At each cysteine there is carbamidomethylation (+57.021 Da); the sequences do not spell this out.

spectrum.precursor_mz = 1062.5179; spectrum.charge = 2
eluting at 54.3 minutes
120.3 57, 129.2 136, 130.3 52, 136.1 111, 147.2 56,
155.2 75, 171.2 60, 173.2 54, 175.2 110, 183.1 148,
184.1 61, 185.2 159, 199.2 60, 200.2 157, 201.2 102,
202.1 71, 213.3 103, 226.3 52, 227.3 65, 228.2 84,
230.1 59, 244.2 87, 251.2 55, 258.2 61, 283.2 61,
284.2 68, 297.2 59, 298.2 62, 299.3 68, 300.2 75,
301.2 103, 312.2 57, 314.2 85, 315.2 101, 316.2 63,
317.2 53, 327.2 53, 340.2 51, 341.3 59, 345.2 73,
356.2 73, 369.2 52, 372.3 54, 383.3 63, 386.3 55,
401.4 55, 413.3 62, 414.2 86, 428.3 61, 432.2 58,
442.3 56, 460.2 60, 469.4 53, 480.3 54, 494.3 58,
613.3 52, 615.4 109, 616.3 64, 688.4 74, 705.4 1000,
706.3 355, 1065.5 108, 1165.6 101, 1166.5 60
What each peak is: 175.2 is y1 | 480.3 is y4 | 705.4 is y7 | 1165.6 is y11 | 213.3 is b2 | 300.2 is b3 | 401.4 is b4 | 244.2 is y2-H2O | 315.2 is y3-H2O | 688.4 is y7-NH3 | 383.3 is b4-H2O | 185.2 is a2 | 706.3 is y7 13C | 1166.5 is y11 13C
First choice: VISTQDTDVTPFDPGAFASR (90%)
Molecular formula: C93H142N24O33
Mass error: +1.9 ppm
Bond coverage: 7 of 19
Source protein: Xanthine dehydrogenase molybdenum-binding subunit (xdhA, Q8X6C7)
Protein's organism: Escherichia coli
Measured neutral mass: 2123.021 Da
Order taken from the database: V1-I2, Q5-V9, T10-D13, P14-A16, F17-S19

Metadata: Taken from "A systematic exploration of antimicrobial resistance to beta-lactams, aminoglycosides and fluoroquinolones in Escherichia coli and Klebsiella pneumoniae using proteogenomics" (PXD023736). Organism: Escherichia coli. Sample conditions: material: cell pellet; medium: Mueller-Hinton II broth; time: overnight culture. The proteins had been digested by trypsin. The spectra come from Orbitrap Fusion Lumos, and fragmentation was by HCD. Expect fragment mass errors of up to 0.5 m/z.